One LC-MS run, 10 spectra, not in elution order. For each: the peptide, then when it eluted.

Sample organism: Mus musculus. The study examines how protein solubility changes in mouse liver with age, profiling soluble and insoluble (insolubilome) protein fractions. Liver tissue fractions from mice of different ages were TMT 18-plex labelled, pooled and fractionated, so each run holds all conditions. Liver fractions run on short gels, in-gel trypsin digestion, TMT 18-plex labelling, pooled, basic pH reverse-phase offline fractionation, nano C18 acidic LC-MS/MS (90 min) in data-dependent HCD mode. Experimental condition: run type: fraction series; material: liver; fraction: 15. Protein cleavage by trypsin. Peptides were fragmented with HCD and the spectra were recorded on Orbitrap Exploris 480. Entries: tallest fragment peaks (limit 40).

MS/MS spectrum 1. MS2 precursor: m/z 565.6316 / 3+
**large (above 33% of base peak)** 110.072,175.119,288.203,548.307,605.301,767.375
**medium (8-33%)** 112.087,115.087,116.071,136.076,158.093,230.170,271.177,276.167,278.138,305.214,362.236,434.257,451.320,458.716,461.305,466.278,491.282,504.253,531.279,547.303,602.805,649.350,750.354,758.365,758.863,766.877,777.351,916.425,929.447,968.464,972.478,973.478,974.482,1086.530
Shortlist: {"[TMTpro]-GETGLRGDTGNTGR": 0.98}
Annotation:
  112.09 Imm-R-NH3
  158.09 y1-NH3+
  175.12 y1+
  305.21 tag ion
  362.24 b1+
  458.72 y9-NH3++
  491.28 b2+
  504.25 y5+
  602.81 y12++
  605.30 y6+
  649.35 b4+
  777.35 y8+
  916.43 y9-NH3+
  1086.53 y11-NH3+
Retention time: 9.2 min

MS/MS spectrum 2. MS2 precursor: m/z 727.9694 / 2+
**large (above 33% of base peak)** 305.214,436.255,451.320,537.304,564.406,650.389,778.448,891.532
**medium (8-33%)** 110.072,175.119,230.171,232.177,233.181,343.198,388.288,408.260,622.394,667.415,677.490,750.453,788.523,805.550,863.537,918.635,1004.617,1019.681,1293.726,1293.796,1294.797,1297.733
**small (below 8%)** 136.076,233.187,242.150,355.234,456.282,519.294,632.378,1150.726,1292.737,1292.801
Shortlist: {"[TMTpro]-MTLQLIK[TMTpro]": 0.99}
Annotation:
  242.15 int(LQ)
  305.21 tag ion
  343.20 int(TLQ)
  355.23 int(LQL)
  408.26 a1+
  436.26 b1+
  451.32 y1+
  456.28 int(TLQL)
  519.29 b2-H2O+
  537.30 b2+
  564.41 y2+
  622.39 a3+
  632.38 b3-H2O+
  650.39 b3+
  677.49 y3+
  750.45 a4+
  778.45 b4+
  788.52 y4-NH3+
  805.55 y4+
  863.54 a5+
  891.53 b5+
  918.64 y5+
  1004.62 b6+
  1019.68 y6+
Retention time: 61.5 min

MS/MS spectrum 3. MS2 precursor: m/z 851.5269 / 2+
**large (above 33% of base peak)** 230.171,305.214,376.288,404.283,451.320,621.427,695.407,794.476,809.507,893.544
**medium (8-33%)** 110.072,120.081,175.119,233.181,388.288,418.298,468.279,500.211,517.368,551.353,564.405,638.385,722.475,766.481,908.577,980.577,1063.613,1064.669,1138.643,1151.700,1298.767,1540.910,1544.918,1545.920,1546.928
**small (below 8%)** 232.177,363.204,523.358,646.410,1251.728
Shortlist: {"[TMTpro]-VFSGVVSTGLK[TMTpro]": 0.99}
Annotation:
  120.08 Imm-F
  305.21 tag ion
  376.29 a1+
  404.28 b1+
  451.32 y1+
  523.36 a2+
  551.35 b2+
  564.41 y2+
  621.43 y3+
  638.39 b3+
  695.41 b4+
  722.48 y4+
  766.48 a5+
  794.48 b5+
  809.51 y5+
  893.54 b6+
  908.58 y6+
  980.58 b7+
  1063.61 b8-H2O+
  1064.67 y8+
  1138.64 b9+
  1151.70 y9+
  1251.73 b10+
  1298.77 y10+
Retention time: 62.1 min

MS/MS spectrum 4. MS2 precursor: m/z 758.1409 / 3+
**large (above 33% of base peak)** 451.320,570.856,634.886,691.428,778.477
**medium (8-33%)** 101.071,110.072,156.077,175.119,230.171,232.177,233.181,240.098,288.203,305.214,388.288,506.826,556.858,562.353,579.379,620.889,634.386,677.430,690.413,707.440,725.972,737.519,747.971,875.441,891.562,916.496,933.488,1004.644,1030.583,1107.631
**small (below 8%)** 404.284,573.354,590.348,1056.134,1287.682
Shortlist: {"[TMTpro]-K[TMTpro]FQQQILAQQK[TMTpro]": 0.99}
Annotation:
  101.07 Imm-Q
  305.21 tag ion
  451.32 y1+
  506.83 b3++
  562.35 y2-NH3+
  570.86 b4++
  579.38 y2+
  634.89 b5++
  690.41 y3-NH3+
  691.43 b6++
  707.44 y3+
  737.52 b1+
  747.97 b7++
  778.48 y4+
  891.56 y5+
  1004.64 y6+
Retention time: 38.0 min

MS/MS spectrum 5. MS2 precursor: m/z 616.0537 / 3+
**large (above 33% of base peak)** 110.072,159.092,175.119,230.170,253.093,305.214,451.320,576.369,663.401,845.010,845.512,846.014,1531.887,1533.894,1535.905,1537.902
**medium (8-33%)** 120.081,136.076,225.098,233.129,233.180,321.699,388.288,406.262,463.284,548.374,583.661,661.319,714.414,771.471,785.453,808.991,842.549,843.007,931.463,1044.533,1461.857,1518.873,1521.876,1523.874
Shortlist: {"[TMTpro]-TGISWNK[TMTpro]K[TMTpro]": 0.99}
Annotation:
  159.09 Imm-W
  305.21 tag ion
  406.26 b1+
  451.32 y1+
  463.28 b2+
  548.37 a3+
  576.37 b3+
  663.40 b4+
Retention time: 33.2 min

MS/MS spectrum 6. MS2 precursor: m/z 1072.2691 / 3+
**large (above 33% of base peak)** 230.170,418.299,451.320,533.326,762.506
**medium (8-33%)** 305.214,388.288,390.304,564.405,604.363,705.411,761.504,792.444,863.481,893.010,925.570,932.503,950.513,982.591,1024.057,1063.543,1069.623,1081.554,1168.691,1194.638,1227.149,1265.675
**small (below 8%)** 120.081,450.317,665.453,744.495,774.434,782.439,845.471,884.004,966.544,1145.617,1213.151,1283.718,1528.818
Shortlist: {"[TMTpro]-IDATSASMLASK[TMTpro]FDVSGYPTIK[TMTpro]": 0.99}
Annotation:
  120.08 Imm-F
  305.21 tag ion
  390.30 a1+
  418.30 b1+
  451.32 y1+
  533.33 b2+
  564.41 y2+
  604.36 b3+
  665.45 y3+
  705.41 b4+
  744.50 y4-H2O+
  762.51 y4+
  774.43 b5-H2O+
  782.44 int(SK[TMTpro]FD)
  792.44 b5+
  845.47 b6-H2O+
  863.48 b6+
  884.00 b12-H2O++
  893.01 b12++
  925.57 y5+
  932.50 b7-H2O+
  950.51 b7+
  966.54 b13++
  982.59 y6+
  1024.06 b14++
  1063.54 b8-H2O+
  1069.62 y7+
  1081.55 b8+
  1145.62 b17++
  1168.69 y8+
  1194.64 b9+
  1227.15 b18++
  1265.68 b10+
  1283.72 y9+
Retention time: 83.1 min

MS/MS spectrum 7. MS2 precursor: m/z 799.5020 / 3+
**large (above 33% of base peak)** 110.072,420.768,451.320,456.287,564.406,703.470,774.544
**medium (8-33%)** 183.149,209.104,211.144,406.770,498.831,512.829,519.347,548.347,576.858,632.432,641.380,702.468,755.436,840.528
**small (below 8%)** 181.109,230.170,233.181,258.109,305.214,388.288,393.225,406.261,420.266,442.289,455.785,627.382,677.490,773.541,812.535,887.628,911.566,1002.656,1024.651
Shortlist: {"[TMTpro]-TLLAHAIAGELDLPILK[TMTpro]": 0.99}
Annotation:
  110.07 Imm-H
  181.11 int(AH-CO)
  183.15 int(LP-CO)
  209.10 int(AH)
  211.14 int(LP)
  258.11 int(AGE)
  305.21 tag ion
  393.23 int(LAHA)
  406.26 b1+
  420.77 b5++
  451.32 y1+
  456.29 b6++
  512.83 b7++
  519.35 b2+
  548.35 b8++
  564.41 y2+
  576.86 b9++
  632.43 b3+
  641.38 b10++
  677.49 y3+
  703.47 b4+
  755.44 b12++
  774.54 y4+
  812.54 a5+
  840.53 b5+
  887.63 y5+
  911.57 b6+
  1002.66 y6+
  1024.65 b7+
Retention time: 92.9 min

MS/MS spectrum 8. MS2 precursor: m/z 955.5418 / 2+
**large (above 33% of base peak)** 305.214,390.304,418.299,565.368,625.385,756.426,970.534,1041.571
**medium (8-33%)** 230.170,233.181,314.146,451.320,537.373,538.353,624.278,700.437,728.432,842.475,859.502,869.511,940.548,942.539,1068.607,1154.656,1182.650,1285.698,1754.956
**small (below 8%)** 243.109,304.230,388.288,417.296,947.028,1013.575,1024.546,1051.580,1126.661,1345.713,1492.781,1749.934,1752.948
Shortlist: {"[TMTpro]-IFYNQAIMSSK[TMTpro]": 0.99}
Annotation:
  243.11 int(NQ)
  305.21 tag ion
  314.15 int(NQA)
  390.30 a1+
  418.30 b1+
  451.32 y1+
  537.37 a2+
  538.35 y2+
  565.37 b2+
  625.39 y3+
  700.44 a3+
  728.43 b3+
  756.43 y4+
  842.48 b4+
  869.51 y5+
  940.55 y6+
  942.54 a5+
  947.03 prec-NH3++
  970.53 b5+
  1013.58 a6+
  1024.55 b6-NH3+
  1041.57 b6+
  1051.58 y7-NH3+
  1068.61 y7+
  1126.66 a7+
  1154.66 b7+
  1182.65 y8+
  1285.70 b8+
  1345.71 y9+
  1492.78 y10+
Retention time: 57.5 min

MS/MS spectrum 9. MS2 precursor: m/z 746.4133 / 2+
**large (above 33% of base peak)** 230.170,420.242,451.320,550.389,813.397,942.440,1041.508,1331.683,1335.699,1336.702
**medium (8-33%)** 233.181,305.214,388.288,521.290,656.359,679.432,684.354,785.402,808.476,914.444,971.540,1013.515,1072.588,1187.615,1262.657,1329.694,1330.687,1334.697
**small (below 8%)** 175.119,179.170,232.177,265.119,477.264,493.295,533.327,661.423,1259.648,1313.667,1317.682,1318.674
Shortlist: {"[TMTpro]-DTYEEVK[TMTpro]": 0.99}
Annotation:
  265.12 int(TY)
  305.21 tag ion
  420.24 b1+
  451.32 y1+
  477.26 y5-H2O++
  493.30 a2+
  521.29 b2+
  550.39 y2+
  656.36 a3+
  661.42 y3-H2O+
  679.43 y3+
  684.35 b3+
  785.40 a4+
  808.48 y4+
  813.40 b4+
  914.44 a5+
  942.44 b5+
  971.54 y5+
  1013.52 a6+
  1041.51 b6+
  1072.59 y6+
Retention time: 20.3 min

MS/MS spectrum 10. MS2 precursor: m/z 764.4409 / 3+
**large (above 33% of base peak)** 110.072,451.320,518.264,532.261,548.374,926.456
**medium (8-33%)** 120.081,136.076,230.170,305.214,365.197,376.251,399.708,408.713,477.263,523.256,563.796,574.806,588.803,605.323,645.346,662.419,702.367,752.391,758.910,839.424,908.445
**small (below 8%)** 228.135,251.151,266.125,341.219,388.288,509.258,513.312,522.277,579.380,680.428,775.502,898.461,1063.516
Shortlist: {"[TMTpro]-GDQFSSHLINLLNPK[TMTpro]": 0.99}
Annotation:
  110.07 Imm-H
  120.08 Imm-F
  228.14 int(IN)
  251.15 int(HL)
  305.21 tag ion
  341.22 int(LIN)
  451.32 y1+
  477.26 b2+
  523.26 b7-H2O++
  532.26 b7++
  548.37 y2+
  588.80 b8++
  605.32 b3+
  645.35 b9++
  662.42 y3+
  702.37 b10++
  752.39 b4+
  758.91 b11++
  775.50 y4+
  839.42 b5+
  898.46 a6+
  908.45 b6-H2O+
  926.46 b6+
  1063.52 b7+
Retention time: 70.2 min